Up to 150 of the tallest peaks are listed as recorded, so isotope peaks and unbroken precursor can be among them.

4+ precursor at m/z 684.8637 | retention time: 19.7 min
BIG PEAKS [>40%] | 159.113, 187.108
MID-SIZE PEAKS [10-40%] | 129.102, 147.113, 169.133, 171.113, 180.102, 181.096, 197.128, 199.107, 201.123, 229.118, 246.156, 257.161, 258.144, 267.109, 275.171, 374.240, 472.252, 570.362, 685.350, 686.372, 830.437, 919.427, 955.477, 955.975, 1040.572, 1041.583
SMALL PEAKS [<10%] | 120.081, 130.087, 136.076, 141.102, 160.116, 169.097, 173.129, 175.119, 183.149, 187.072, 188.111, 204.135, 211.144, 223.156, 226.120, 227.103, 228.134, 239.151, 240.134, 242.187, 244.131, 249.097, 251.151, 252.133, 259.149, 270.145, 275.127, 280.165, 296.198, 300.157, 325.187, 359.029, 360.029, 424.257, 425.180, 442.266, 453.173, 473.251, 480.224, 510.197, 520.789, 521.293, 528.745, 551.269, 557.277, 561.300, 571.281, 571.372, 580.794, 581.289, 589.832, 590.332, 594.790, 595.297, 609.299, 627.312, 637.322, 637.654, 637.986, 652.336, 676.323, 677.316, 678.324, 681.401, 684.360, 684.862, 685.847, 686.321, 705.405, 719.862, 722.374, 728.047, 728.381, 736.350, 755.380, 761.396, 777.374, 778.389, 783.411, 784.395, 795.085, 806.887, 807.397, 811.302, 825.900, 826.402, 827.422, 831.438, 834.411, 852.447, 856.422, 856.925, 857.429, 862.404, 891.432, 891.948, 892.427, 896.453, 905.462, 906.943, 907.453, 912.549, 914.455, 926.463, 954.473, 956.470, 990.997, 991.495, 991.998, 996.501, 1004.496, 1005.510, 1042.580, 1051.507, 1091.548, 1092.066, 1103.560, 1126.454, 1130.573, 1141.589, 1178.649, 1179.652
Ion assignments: 129.102 = y(1)-18, 130.087 = y(1)-17, 147.113 = y(1), 159.113 = a(2), 160.116 = a(2) isotope, 169.097 = b(2)-18, 187.108 = b(2), 188.111 = b(2) isotope, 240.134 = b(3)-18, 252.133 = int APT-18, 257.161 = y(2)-18, 258.144 = b(3), 259.149 = b(3) isotope, 270.145 = int APT, 275.171 = y(2), 296.198 = int PVV, 325.187 = int QPV, 374.240 = y(3), 424.257 = int QPVV, 570.362 = y(5), 589.832 = y(10)^2+, 590.332 = y(10)^2+ isotope, 684.862 = precursor^4+, 728.047 = y(19)^3+, 728.381 = y(19)^3+ isotope, 755.380 = b(21)^3+, 912.549 = y(8), 954.473 = b(18)-18^2+, 1041.583 = y(9), 1042.580 = y(9) isotope, 1178.649 = y(10), 1179.652 = y(10) isotope
What it could be:
1) SVAPTVGGEHVHHHIHETIQPVVQK 90%
Mods: none
Molecular formula: C121H190N38O35
Calculated mass: 2735.4256 Da
Precursor error: +0.0 ppm
Matched intensity: 38%
From protein: Allergen (AA0117_g257, A0A177DTM5)
Protein positions: 118-142

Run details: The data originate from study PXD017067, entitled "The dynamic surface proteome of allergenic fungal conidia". Conditions of this sample: organism: Alternaria alternata; material: resting conidia. The protease used was trypsin. Instrument | Q Exactive.